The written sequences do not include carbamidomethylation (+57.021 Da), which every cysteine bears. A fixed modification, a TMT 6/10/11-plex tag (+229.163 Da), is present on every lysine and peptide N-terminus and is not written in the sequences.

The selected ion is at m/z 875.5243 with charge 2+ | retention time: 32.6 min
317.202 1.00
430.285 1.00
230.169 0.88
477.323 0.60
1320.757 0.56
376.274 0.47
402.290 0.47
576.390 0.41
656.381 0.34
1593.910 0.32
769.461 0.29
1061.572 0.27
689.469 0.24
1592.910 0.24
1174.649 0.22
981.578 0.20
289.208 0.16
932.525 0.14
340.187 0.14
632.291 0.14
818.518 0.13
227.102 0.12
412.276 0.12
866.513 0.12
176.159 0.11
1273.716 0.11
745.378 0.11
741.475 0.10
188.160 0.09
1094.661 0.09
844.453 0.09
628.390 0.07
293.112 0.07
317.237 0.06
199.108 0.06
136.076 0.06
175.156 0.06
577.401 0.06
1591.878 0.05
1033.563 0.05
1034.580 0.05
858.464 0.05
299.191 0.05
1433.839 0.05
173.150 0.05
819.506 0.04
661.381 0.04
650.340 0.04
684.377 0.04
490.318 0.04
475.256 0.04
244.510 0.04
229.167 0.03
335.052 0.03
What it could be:
  SLPELYEIVTK | confident
Formula: C76[13C]8H138N14[15N]2O23
Monoisotopic mass: 1749.0330 Da
Explained intensity: 82%
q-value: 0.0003
From protein: Alpha-L-fucosidase (FUCA2, E1BS94)
Ions assigned: 136.076 Y immonium; 199.108 int PE-CO; 227.102 int PE; 230.169 intact tag; 289.208 a1; 293.112 int YE; 317.202 b1; 340.187 int LPE; 376.274 y1; 402.290 a2; 412.276 b2-H2O; 430.285 b2; 477.323 y2; 576.390 y3; 632.291 int PELYE; 656.381 b4; 689.469 y4; 745.378 int PELYEI; 769.461 b5; 818.518 y5; 866.513 parent-H2O++; 932.525 b6; 981.578 y6; 1061.572 b7; 1094.661 y7; 1174.649 b8; 1273.716 b9; 1320.757 y9; 1433.839 y10

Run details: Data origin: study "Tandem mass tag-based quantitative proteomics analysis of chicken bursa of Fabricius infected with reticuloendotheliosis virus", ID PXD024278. The sample was obtained from Gallus gallus. Sample details: strain: specific-pathogen-free chicken; material: bursa of Fabricius; fraction: 5. Digest: trypsin. Mass spectrometer: Q Exactive Plus. Fragmentation method: HCD.